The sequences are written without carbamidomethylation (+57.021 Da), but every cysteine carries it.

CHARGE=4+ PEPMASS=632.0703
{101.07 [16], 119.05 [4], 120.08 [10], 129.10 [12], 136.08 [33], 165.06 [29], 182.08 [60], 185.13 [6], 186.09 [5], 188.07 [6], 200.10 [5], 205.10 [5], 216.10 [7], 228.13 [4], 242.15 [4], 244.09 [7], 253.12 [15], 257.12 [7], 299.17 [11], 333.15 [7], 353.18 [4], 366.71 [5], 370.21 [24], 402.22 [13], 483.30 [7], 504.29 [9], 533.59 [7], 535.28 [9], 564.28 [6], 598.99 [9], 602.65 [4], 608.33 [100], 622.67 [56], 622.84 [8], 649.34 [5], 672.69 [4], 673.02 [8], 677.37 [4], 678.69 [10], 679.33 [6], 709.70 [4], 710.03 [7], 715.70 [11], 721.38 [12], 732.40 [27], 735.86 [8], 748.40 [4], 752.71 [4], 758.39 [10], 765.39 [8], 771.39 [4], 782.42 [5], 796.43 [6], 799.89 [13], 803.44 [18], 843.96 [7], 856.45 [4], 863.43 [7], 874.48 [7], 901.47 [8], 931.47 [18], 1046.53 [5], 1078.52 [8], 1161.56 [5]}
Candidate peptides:
1. RYLAEVAAGDDKKGIVDQSQQAY, 0.99
Modifications: none | Elemental formula: C109H173N31O38 | Calculated monoisotopic mass: 2524.2558 Da | Backbone bonds with an ion: 12 of 22 | Protein match: 14-3-3 protein zeta/delta (YWHAZ, P63104) | Residues whose order the peaks leave open: R1-A4, E5-V6, G9-D10, K12-V16, Q18-S19
Fragment matches:
{101.07 [16] n/a, 119.05 [4] n/a, 120.08 [10] n/a, 129.10 [12] n/a, 136.08 [33] imm Y, 165.06 [29] n/a, 182.08 [60] y1, 185.13 [6] n/a, 186.09 [5] n/a, 188.07 [6] n/a, 200.10 [5] internal AAG, 205.10 [5] n/a, 216.10 [7] n/a, 228.13 [4] n/a, 242.15 [4] internal VAA, 244.09 [7] internal AGD, 253.12 [15] y2, 257.12 [7] n/a, 299.17 [11] internal VAAG, 333.15 [7] n/a, 353.18 [4] n/a, 366.71 [5] b6^2, 370.21 [24] n/a, 402.22 [13] b7^2, 483.30 [7] n/a, 504.29 [9] b4, 533.59 [7] n/a, 535.28 [9] n/a, 564.28 [6] n/a, 598.99 [9] n/a, 602.65 [4] n/a, 608.33 [100] n/a, 622.67 [56] n/a, 622.84 [8] n/a, 649.34 [5] n/a, 672.69 [4] n/a, 673.02 [8] b19^3, 677.37 [4] n/a, 678.69 [10] n/a, 679.33 [6] n/a, 709.70 [4] n/a, 710.03 [7] n/a, 715.70 [11] b20^3, 721.38 [12] n/a, 732.40 [27] b6, 735.86 [8] n/a, 748.40 [4] n/a, 752.71 [4] n/a, 758.39 [10] b21^3, 765.39 [8] n/a, 771.39 [4] n/a, 782.42 [5] n/a, 796.43 [6] n/a, 799.89 [13] n/a, 803.44 [18] b7, 843.96 [7] b16^2, 856.45 [4] n/a, 863.43 [7] n/a, 874.48 [7] b8, 901.47 [8] b17^2, 931.47 [18] n/a, 1046.53 [5] b10, 1078.52 [8] n/a, 1161.56 [5] b11}

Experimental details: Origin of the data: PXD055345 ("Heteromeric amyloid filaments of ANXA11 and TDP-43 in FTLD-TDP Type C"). The sample originates from Homo sapiens. Experimental condition: material: prefrontal cortex, sarkosyl-insoluble filament extract; clinical group: FTLD-TDP type C; extract: sarkosyl-insoluble, chymotrypsin digest; fraction: 2. The peptides come from proteins digested with chymotrypsin. Peptides were fragmented with HCD and the spectra were recorded on Q Exactive Plus.